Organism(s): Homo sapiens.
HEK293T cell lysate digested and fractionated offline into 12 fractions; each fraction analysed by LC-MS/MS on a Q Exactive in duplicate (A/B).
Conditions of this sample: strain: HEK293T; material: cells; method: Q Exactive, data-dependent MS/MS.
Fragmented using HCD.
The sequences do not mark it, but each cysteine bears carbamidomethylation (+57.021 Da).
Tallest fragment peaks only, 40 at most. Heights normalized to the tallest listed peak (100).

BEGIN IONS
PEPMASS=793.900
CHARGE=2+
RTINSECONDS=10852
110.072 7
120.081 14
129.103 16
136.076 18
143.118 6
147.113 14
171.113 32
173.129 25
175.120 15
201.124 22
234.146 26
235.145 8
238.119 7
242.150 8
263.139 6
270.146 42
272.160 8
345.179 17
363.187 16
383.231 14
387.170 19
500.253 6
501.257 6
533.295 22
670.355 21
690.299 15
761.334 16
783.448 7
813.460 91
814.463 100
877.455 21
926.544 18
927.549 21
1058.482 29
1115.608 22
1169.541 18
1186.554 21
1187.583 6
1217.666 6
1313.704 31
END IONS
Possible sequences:
1. ISSLQDCLHGIESK (99%)
Modifications: only the fixed ones
Chemical formula: C66H111N19O24S
Share of listed intensity explained: 34%
Backbone bonds with an ion: 7 of 13
Interpreted peaks: 110.072 -> imm H | 129.103 -> y1-H2O | 147.113 -> y1 | 173.129 -> a2 | 201.124 -> b2 | 234.146 -> y2 | 270.146 -> b3-H2O | 345.179 -> y3-H2O | 363.187 -> y3 | 383.231 -> b4-H2O | 533.295 -> y5 | 670.355 -> y6 | 1169.541 -> y10-NH3 | 1186.554 -> y10